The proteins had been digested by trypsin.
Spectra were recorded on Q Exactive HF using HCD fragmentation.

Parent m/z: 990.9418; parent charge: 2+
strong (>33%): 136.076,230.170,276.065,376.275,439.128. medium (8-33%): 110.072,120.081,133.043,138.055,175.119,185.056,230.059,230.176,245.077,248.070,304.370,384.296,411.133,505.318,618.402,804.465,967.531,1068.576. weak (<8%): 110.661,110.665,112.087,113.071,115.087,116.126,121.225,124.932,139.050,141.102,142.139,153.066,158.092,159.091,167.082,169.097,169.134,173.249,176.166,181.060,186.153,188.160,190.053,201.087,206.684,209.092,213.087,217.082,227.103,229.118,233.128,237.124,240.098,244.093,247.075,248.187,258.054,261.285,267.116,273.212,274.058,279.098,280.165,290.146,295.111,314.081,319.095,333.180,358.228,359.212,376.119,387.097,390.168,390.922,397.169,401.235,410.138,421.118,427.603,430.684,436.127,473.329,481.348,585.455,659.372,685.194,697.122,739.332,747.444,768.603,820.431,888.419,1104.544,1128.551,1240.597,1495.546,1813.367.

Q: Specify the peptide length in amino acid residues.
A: 14 residues.

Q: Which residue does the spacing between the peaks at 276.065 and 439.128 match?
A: The gap comes to 163.063. The residue that fits is tyrosine (Y), residue mass 163.063.

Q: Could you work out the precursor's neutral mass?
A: Neutral mass = 2 × (m/z − 1.00728) = 1979.869 Da.

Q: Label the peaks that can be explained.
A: 133.04 [a1+], 136.08 [Y immonium], 230.17 [cleaved tag], 248.07 [a2+], 258.05 [b2-H2O+], 276.07 [b2+], 376.12 [internal MDE], 376.28 [y1+], 410.14 [internal DYM], 411.13 [a3+], 421.12 [b3-H2O+], 439.13 [b3+], 505.32 [y2+], 618.40 [y3+], 685.19 [b5+], 747.44 [y4+], 804.47 [y5+], 967.53 [y6+], 1068.58 [y7+]

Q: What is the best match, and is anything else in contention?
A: C(+57.02)DYMDEVTYGELEK(+229.16)
Probability: 99%

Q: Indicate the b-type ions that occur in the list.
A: b2, b3 and b5.

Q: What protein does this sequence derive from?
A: Heterogeneous nuclear ribonucleoprotein U-like protein 2 (HNRNPUL2, Q1KMD3), residues 602 to 615.

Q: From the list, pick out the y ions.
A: y1, y2, y3, y4, y5, y6 and y7.

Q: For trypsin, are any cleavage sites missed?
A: There are none.